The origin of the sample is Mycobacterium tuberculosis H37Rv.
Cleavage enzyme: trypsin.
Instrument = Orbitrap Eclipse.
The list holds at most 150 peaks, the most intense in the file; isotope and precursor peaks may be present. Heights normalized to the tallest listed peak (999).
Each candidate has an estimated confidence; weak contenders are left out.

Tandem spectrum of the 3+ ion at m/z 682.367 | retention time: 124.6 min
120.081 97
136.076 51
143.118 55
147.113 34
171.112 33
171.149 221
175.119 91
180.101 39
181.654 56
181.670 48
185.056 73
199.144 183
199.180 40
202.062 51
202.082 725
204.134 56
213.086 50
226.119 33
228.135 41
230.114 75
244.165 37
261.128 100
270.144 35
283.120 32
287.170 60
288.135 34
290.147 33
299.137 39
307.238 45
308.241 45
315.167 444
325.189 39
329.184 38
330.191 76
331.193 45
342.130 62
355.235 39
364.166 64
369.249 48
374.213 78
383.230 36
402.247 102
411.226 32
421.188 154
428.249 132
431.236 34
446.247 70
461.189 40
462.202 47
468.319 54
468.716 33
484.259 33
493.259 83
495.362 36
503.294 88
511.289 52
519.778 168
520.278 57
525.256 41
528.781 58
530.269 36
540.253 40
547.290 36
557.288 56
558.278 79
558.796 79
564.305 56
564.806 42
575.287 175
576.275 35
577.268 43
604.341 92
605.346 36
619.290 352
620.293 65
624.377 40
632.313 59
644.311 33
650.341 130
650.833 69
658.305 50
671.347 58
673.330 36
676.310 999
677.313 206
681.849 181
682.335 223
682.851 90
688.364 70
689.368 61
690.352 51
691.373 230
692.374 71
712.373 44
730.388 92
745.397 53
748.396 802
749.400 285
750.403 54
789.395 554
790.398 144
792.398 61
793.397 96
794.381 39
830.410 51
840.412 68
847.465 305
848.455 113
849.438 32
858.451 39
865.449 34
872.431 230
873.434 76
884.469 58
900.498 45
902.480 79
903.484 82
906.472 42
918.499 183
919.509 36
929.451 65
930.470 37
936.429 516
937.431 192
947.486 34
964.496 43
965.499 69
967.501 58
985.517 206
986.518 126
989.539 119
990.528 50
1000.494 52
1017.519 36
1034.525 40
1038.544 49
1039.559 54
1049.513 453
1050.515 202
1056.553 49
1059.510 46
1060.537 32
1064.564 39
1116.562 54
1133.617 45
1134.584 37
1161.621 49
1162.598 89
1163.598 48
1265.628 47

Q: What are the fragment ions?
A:
| m/z | ion |
|---|---|
| 175.119 | y1 +R |
| 402.247 | y4 +GAV |
| 503.294 | y5 +T |
| 604.341 | y6 +T |
| 691.373 | y7 +S |
| 748.396 | y8 +G |
| 847.465 | y9 +V |
| 918.499 | y10 +A |
| 989.539 | y11 +A |
| 1161.621 | y13 +TA |
| 789.395 | y17(2+) |
| 199.144 | b2 +VV |
| 355.235 | b4 +VG |
| 468.319 | b5 +L |
| 884.469 | b9 |
| 985.517 | b10 +T |
| 1056.553 | b11 +A |
| 730.388 | y8-H2O |
| 900.498 | y10-H2O |
| 865.449 | y19-H2O(2+) |
| 967.501 | b10-H2O |
| 1038.544 | b11-H2O |
| 171.149 | a2 |
| 228.135 | int. AVG |
| 230.114 | int. TGA |
| 329.184 | int. GLSA |
| 369.249 | int. VVGL |
| 605.346 | y6 M+1 |
| 692.374 | y7 M+1 |
| 749.400 | y8 M+1 |
| 750.403 | y8 M+2 |
| 919.509 | y10 M+1 |
| 986.518 | b10 M+1 |

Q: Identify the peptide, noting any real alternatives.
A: VVVGLSAEETAAAVGSTTGAVR (very high)
Likely also present: SNILM[Oxidation]LGPTGC[Carbamidomethyl]GK/2 at m/z 682.34, with y1 147.113, b2 202.082, y2 204.134, b3 315.167, y3 364.166, y4 421.188, b4 428.249, b5 575.287, y6 619.290, y7 676.310, b7 745.397, y9 936.429, y10 1049.513, y11 1162.598